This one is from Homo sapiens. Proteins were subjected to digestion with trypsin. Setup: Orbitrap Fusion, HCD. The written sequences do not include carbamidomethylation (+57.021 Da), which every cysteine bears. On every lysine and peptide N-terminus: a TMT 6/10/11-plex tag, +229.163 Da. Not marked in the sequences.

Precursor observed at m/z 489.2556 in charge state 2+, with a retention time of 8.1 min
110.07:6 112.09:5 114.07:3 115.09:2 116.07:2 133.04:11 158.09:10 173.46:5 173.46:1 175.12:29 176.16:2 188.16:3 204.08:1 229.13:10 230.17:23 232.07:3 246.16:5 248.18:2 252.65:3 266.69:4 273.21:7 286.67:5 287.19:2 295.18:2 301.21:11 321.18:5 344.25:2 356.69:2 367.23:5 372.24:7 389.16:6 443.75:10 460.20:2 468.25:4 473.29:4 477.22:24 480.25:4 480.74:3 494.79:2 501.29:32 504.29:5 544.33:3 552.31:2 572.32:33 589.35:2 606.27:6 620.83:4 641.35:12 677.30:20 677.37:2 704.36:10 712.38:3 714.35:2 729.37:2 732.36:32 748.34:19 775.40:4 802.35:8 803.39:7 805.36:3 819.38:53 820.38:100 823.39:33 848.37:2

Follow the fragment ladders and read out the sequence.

The neutral mass calculated from the precursor m/z 489.2556 and charge 2+ is 976.497 Da.

Take water plus a proton (19.018) as the start and read the y series from the C-terminus:
y1 175.12: +156.10 = R
y2 246.16: +71.04 = A
y4 477.22: +231.06 = possibly A + C(+57.02)
y5 606.27: +129.05 = E
y6 677.30: +71.03 = A
The last y ion falls 300.20 short of MH+, which corresponds to A with the terminal +229.16

b ladder (N-terminus first), start = proton (1.007):
b1 301.21: +300.20 = A with the terminal +229.16
b2 372.24: +71.03 = A
b3 501.29: +129.05 = E
b4 572.32: +71.03 = A
b5 732.36: +160.04 = C(+57.02)
b6 803.39: +71.03 = A
What is left from the last b ion to MH+ less water: 156.10 = R

The spectrum matches AAEACAR, whose calculated mass is 976.496 Da.

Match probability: 99%
Annotated peaks: 572.32 -> b4, 501.29 -> b3, 732.36 -> b5, 175.12 -> y1, 477.22 -> y4, 230.17 -> whole tag, 677.30 -> y6, 301.21 -> b1, 133.04 -> imm(C(cam)), 704.36 -> a5, 229.13 -> y2-17, 158.09 -> y1-17, 803.39 -> b6, 273.21 -> a1, 372.24 -> b2, 606.27 -> y5, 389.16 -> y3-17, 246.16 -> y2, 112.09 -> imm(R-17), 473.29 -> a3, 480.25 -> precursor-18^2, 775.40 -> a6, 544.33 -> a4, 480.74 -> precursor-17^2, 232.07 -> int(AC), 460.20 -> y4-17, 344.25 -> a2, 714.35 -> b5-18, 204.08 -> int(AC-28)